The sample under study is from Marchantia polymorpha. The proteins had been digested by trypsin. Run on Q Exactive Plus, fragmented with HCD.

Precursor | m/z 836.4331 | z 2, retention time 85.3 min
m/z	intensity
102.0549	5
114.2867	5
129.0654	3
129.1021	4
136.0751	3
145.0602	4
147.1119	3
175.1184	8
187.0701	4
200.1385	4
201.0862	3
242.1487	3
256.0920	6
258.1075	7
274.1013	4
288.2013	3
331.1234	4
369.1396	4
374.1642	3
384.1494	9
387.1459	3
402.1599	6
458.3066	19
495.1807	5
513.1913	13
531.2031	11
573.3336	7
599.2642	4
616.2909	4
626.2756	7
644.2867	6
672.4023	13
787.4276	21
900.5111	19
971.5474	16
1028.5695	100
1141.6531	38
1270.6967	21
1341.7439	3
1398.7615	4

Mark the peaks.
- y1, 175.1184
- y2, 288.2013
- y4, 458.3066
- y5, 573.3336
- y6, 672.4023
- y7, 787.4276
- y8, 900.5111
- y9, 971.5474
- y10, 1028.5695
- y11, 1141.6531
- y12, 1270.6967
- y13, 1341.7439
- y14, 1398.7615
- b2, 145.0602
- b3, 274.1013
- b4, 331.1234
- b5, 402.1599
- b6, 531.2031
- b7, 644.2867
- b3-H2O, 256.0920
- b5-H2O, 384.1494
- b6-H2O, 513.1913
- b7-H2O, 626.2756
- a5, 374.1642
- a7, 616.2909
- int. GA, 129.0654
- int. EG, 187.0701
- int. AE, 201.0862
- int. IGA, 242.1487
- int. EGA, 258.1075
- imm E, 102.0549

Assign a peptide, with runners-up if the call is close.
{"GSEGAEIGALDVDGLIR": 0.99}

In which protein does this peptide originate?
Uncharacterized protein (AXG93_3884s1330, A0A176W9H4), residues 53 to 69.

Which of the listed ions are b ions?
b2, b3, b4, b5, b6 and b7.

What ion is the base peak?
m/z: 1028.5695 | Ion: y10 | Description: the last 10 residues (GALDVDGLIR), charge 1+

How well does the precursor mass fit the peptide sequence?
Error in ppm: +2.5 (calculated m/z 836.4310).